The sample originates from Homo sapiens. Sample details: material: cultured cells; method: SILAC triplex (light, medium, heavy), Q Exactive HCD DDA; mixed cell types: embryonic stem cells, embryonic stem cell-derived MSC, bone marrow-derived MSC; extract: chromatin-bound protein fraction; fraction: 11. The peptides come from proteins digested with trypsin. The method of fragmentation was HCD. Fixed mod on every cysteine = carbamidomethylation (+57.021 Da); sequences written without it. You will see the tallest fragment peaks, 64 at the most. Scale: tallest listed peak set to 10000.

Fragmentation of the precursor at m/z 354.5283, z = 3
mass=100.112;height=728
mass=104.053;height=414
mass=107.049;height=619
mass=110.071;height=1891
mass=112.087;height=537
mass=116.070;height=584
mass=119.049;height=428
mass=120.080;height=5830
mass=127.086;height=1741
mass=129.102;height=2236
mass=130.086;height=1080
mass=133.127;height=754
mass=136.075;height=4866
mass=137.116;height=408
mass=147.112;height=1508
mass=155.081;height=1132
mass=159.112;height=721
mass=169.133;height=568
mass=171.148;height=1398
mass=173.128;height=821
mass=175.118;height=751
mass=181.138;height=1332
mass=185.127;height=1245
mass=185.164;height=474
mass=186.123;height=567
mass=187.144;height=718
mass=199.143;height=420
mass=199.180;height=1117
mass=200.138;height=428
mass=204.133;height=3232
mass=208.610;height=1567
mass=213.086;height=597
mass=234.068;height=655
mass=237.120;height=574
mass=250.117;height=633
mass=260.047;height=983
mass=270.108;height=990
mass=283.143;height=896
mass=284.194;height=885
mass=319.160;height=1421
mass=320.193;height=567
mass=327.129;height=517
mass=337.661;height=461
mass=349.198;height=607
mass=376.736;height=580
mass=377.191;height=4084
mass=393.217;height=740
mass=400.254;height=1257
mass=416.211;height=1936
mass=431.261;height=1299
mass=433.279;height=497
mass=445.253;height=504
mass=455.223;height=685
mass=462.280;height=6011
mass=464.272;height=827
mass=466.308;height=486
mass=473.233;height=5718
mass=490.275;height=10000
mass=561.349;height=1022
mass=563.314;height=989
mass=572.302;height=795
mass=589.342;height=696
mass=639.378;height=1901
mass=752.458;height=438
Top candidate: RYGLVGPN[+0.9840]GK - 99%
Modifications: deamidation on N8
Monoisotopic mass: 1060.5665 Da
Cleavages seen: 7 of 9
Source protein: ATP-binding cassette sub-family F member 1 (ABCF1, Q8NE71)
Protein positions: 331-340
Neutral mass: 1060.563 Da
Annotation: 147.112 y(1) | 204.133 y(2) | 319.160 y(3) | 416.211 y(4) | 208.610 y(4)++ | 473.233 y(5) | 237.120 y(5)++ | 572.302 y(6) | 377.191 b(3) | 490.275 b(4) | 589.342 b(5) | 129.102 y(1)-H2O | 130.086 y(1)-NH3 | 186.123 y(2)-H2O | 349.198 a(3) | 462.280 a(4) | 561.349 a(5) | 127.086 internal GP-CO | 155.081 internal GP | 213.086 internal PN[+0.9840] | 270.108 internal GPN[+0.9840] | 327.129 internal GPN[+0.9840]G | 112.087 imm R-NH3 | 136.075 imm Y